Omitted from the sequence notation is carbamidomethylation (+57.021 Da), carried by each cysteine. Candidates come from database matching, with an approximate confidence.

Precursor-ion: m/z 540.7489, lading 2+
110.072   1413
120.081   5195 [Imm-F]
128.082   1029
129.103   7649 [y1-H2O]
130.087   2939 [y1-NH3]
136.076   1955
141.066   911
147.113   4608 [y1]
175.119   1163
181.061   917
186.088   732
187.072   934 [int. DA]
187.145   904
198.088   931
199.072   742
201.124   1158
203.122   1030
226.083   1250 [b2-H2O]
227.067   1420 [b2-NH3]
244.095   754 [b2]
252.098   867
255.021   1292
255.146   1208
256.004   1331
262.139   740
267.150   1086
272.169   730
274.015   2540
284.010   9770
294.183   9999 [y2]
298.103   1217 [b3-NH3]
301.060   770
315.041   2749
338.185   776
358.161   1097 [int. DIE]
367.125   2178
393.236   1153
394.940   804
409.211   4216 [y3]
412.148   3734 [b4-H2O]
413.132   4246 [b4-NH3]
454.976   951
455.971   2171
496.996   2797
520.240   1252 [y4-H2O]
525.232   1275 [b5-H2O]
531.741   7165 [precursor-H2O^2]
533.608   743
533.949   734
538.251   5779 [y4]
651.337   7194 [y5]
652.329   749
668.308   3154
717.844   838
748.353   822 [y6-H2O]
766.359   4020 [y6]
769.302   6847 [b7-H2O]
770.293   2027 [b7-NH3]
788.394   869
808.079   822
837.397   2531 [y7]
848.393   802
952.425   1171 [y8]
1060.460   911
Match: QDADIEDFK (0.99)
PTMs: none
Calculated mass: 1079.4771 Da
Mass error: +5.7 ppm
Bond coverage: 8 of 8
From protein: Endoplasmic reticulum chaperone BiP (HSPA5, P11021)

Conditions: The sample was prepared from Homo sapiens. Fragmentation mode: HCD.